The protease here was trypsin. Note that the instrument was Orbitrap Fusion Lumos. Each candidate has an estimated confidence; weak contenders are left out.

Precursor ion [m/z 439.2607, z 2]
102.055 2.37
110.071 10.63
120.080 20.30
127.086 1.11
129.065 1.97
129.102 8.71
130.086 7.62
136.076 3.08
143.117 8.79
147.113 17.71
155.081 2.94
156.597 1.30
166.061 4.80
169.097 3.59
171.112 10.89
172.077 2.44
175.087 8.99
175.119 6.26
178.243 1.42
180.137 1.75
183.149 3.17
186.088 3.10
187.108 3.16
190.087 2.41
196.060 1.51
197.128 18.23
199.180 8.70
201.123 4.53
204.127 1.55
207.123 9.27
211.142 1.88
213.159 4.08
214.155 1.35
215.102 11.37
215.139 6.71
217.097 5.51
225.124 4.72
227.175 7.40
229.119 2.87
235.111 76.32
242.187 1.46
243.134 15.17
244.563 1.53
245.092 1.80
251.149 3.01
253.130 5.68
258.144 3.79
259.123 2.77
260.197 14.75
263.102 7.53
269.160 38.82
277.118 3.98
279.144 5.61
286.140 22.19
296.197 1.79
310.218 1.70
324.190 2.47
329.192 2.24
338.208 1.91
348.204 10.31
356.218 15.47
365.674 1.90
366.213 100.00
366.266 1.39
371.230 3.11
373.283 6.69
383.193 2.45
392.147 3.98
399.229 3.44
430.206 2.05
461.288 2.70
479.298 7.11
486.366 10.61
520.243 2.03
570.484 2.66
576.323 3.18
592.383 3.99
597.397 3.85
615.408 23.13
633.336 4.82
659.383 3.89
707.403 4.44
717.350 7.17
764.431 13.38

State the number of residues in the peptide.
8 amino acid residues.

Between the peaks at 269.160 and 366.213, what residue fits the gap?
The match is proline (P): gap 97.053, residue mass 97.053.

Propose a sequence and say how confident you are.
LGDLLPHL, probability 99%

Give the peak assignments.
110.071 H immonium | 143.117 a2 | 171.112 b2 | 251.149 y2-H2O | 258.144 a3 | 269.160 y2 | 286.140 b3 | 348.204 y3-H2O | 366.213 y3 | 371.230 a4 | 399.229 b4 | 461.288 y4-H2O | 479.298 y4 | 592.383 y5 | 707.403 y6 | 764.431 y7

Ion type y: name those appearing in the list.
y2, y3, y4, y5, y6 and y7.

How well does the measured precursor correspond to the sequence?
The theoretical m/z is 439.2607, which gives an error of -0.1 ppm.